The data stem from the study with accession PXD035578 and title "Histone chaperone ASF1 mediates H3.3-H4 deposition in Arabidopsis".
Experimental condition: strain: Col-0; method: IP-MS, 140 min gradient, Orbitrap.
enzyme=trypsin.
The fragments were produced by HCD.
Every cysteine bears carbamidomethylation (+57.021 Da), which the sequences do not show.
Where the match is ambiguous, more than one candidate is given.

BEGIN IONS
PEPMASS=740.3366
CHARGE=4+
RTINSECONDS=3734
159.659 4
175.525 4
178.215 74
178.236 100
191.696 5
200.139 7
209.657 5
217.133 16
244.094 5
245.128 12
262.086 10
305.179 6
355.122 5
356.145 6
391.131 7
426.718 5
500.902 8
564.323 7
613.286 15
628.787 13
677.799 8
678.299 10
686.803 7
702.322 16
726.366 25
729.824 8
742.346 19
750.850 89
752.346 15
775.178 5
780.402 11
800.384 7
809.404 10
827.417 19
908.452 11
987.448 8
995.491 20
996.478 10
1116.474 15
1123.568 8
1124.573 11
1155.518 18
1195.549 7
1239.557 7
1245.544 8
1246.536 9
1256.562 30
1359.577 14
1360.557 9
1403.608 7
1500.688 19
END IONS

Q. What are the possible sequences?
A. KPEEEITCEENVPFTCSQTDRFNK
How sure: 0.99

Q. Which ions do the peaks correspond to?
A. 564.32 -> y4; 780.40 -> y6; 908.45 -> y7; 995.49 -> y8; 1155.52 -> y9; 1256.56 -> y10; 628.79 -> y10(2+); 702.32 -> y11(2+); 1500.69 -> y12; 750.85 -> y12(2+); 500.90 -> y12(3+); 800.38 -> y13(2+); 613.29 -> b5; 726.37 -> b6; 827.42 -> b7; 987.45 -> b8; 1116.47 -> b9; 1245.54 -> b10; 1359.58 -> b11; 729.82 -> b12(2+); 1239.56 -> y10-17; 742.35 -> y12-17(2+); 809.40 -> b7-18; 217.13 -> PF-28 internal; 244.09 -> EN internal; 245.13 -> PF internal; 262.09 -> TC internal; 356.15 -> PEE internal; 391.13 -> TCE internal

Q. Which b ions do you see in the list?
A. b5, b6, b7, b8, b9, b10, b11 and b12.

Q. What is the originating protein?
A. Myrosinase 2 (TGG2, Q9C5C2), residues 29 to 52 (shared; other genes: 4).

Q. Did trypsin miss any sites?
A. Missed sites: 1, after R21.